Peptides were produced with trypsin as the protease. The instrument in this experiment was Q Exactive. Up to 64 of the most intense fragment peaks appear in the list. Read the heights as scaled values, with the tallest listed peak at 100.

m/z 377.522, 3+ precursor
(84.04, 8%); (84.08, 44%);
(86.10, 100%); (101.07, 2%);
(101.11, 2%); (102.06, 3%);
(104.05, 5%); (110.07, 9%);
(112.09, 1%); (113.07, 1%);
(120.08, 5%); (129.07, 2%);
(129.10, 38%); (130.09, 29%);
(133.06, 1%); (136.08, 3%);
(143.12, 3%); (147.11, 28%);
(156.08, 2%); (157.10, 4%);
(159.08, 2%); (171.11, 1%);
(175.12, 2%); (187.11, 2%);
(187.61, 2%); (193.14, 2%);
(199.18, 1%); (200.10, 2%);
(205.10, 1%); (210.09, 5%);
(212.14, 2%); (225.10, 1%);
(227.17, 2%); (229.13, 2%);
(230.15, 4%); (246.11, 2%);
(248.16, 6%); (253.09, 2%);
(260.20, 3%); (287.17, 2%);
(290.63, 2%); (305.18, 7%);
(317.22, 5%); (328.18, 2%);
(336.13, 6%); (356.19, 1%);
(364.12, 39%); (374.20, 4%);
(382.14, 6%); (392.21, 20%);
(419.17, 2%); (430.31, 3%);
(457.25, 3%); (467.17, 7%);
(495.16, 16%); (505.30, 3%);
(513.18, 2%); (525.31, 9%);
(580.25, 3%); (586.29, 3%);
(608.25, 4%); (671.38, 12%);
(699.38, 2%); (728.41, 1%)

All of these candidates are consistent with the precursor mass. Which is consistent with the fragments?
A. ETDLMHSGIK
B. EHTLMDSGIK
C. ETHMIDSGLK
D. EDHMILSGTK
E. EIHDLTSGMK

Answer: D

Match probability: 0.99
Annotation: Imm-L/I = 86.10, Imm-K-NH3 = 84.08, b3-H2O+ = 364.12, y1-H2O+ = 129.10, y1-NH3+ = 130.09, y1+ = 147.11, y4+ = 392.21, b4-H2O+ = 495.16, Imm-H = 110.07, Imm-E-H2O = 84.04, y3+ = 305.18, b3+ = 382.14, y2+ = 248.16, Imm-M = 104.05, y2-H2O+ = 230.15, y4-H2O+ = 374.20, b5-H2O+ = 608.25, a1+ = 102.06, y5+ = 505.30, b4+ = 513.18, internal-SGT = 246.11, internal-GT = 159.08, y3-H2O+ = 287.17, Imm-K = 101.11, internal-DH = 253.09, y4-H2O++ = 187.61, internal-DH-CO = 225.10